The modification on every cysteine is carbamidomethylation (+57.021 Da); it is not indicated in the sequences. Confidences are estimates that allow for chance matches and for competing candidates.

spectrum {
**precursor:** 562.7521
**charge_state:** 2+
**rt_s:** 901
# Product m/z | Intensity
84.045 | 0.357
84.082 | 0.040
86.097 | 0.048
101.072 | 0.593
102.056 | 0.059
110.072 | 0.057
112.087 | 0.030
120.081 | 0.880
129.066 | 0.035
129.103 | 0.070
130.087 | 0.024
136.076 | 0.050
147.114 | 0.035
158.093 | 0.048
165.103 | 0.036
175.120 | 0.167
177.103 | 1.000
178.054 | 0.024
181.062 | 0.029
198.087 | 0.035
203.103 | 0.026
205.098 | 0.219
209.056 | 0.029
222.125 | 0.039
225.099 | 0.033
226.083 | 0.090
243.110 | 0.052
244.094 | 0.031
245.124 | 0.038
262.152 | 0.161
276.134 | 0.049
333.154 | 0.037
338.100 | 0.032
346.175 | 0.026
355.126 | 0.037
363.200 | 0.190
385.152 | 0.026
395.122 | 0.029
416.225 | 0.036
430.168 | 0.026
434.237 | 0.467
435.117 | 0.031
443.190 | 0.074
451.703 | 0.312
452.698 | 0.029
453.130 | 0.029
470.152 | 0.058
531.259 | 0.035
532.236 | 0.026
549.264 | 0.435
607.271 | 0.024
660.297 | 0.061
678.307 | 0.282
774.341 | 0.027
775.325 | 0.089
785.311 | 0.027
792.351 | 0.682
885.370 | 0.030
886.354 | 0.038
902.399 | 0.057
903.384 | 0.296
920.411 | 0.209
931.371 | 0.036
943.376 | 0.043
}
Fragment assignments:
ion	m/z
y1	175.120
y2	262.152
y3	363.200
y4	434.237
y5	549.264
y6	678.307
y7	792.351
y8	920.411
b2	205.098
b3	333.154
y1-NH3	158.093
y2-NH3	245.124
y3-NH3	346.175
y4-H2O	416.225
y5-H2O	531.259
y5-NH3	532.236
y6-H2O	660.297
y7-H2O	774.341
y7-NH3	775.325
y8-H2O	902.399
y8-NH3	903.384
y8-H2O²⁺	451.703
a2	177.103
int. NE-H2O	226.083
int. QN	243.110
int. NE	244.094
int. FQ	276.134
imm E-H2O	84.045
imm Q	101.072
imm E	102.056
imm R-NH3	112.087
imm F	120.081
Leading candidate: GFQNEDATSR 0.99
PTMs: none | Molecular formula: C45H69N15O19 | Calculated monoisotopic mass: 1123.4894 Da | Precursor error: +0.2 ppm | Cleavages seen: 8 of 9 | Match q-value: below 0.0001 | Protein's organism: Gibberella zeae | Observed mass: 1123.490 Da

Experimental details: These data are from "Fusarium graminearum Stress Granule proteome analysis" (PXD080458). The sample was obtained from Fusarium graminearum. Stress granule-enriched fraction separated by SDS-PAGE; bands excised and trypsin digested; EASY-nLC-1000 with PepMap C18, 90 min gradient; Q Exactive, positive mode, data-dependent top-10 HCD. Digestion was done with trypsin. The measurements were made on Q Exactive.